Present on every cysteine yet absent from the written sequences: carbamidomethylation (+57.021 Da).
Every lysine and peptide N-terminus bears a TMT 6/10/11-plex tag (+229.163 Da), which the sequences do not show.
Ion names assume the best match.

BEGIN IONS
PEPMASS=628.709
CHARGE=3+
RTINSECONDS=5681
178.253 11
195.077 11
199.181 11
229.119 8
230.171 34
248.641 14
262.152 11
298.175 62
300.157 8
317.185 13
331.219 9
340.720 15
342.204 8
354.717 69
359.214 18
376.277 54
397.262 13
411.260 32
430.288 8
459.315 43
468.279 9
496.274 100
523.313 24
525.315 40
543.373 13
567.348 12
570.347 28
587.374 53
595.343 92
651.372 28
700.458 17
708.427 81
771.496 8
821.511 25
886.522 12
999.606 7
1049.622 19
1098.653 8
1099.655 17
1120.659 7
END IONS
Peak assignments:
int(LD) 229.119
cleaved tag 230.171
b2++ 248.641
b3++ 298.175
int(LDA) 300.157
a1+ 331.219
int(ILD) 342.204
b4++ 354.717
b1+ 359.214
y1+ 376.277
b5++ 411.260
y2-CH4SO+ 459.315
a2+ 468.279
b2+ 496.274
y2+ 523.313
b7++ 525.315
a3+ 567.348
y3-CH4SO+ 587.374
b3+ 595.343
y3+ 651.372
y4-CH4SO+ 700.458
b4+ 708.427
y5-CH4SO+ 771.496
b5+ 821.511
y6-CH4SO+ 886.522
y7-CH4SO+ 999.606
b7+ 1049.622
b8+ 1120.659
Putative peptide: EHVLILDAIQM[+15.9949]K
Probability correct: 0.99
Modified residues: oxidation on M11 | Chemical formula: C79[13C]8H148N18[15N]2O23S | Explained intensity: 85% | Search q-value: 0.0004 | Species: Desulfitobacterium hafniense | Neutral mass: 1883.105 Da | Stretches of unproven order: L6-D7

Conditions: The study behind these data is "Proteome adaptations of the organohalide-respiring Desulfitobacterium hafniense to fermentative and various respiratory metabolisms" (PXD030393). The sample was sourced from Desulfitobacterium hafniense DCB-2. Experimental condition: strain: DCB-2; material: cells; extract: OFF-Gel peptide fraction; fraction: 04. Digestion enzyme: trypsin. Acquisition: HCD on Orbitrap Fusion Lumos.